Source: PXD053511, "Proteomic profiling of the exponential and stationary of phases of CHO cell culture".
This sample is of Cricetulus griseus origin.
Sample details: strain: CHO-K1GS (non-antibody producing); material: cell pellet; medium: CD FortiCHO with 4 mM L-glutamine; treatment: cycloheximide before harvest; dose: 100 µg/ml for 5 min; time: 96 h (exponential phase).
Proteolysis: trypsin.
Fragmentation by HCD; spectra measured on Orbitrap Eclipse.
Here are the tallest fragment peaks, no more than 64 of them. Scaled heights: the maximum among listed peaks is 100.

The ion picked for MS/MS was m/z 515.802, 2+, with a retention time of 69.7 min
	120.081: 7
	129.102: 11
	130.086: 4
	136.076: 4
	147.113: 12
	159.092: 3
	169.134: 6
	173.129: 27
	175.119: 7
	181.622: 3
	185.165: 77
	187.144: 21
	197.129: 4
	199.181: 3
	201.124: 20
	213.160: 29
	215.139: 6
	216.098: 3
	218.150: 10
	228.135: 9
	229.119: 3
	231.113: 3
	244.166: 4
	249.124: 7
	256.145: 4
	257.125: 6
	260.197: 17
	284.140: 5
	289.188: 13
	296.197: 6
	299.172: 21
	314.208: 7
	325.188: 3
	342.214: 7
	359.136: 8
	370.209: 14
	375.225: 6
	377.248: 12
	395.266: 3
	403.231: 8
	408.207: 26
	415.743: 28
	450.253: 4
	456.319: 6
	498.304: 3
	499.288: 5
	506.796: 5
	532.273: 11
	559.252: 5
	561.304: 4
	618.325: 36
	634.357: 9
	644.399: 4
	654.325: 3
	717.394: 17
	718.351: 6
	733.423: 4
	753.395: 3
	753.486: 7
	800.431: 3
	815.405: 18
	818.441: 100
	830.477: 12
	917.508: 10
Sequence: LVTVGWDLK
How sure: secure
Modifications: none
Formula: C49H79N11O13
Intensity explained: 55%
Bonds covered: 8 of 8
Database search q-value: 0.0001
Taxon: Cricetulus griseus
Neutral mass: 1029.589 Da
Stretches of unproven order: none
Identified fragments:
ion	m/z
y(1)-H2O	129.102
y(1)-NH3	130.086
y(1)	147.113
W immonium	159.092
int(VT-CO)	173.129
a(2)	185.165
int(VT)	201.124
b(2)	213.160
int(DL)	229.119
y(2)	260.197
b(3)-H2O	296.197
b(3)	314.208
int(GWD)	359.136
y(3)	375.225
b(4)-H2O	395.266
y(8)-H2O 2+	450.253
precursor-H2O 2+	506.796
y(4)	561.304
y(5)	618.325
y(6)	717.394
b(7)-H2O	753.395
y(7)-H2O	800.431
y(7)	818.441
y(8)	917.508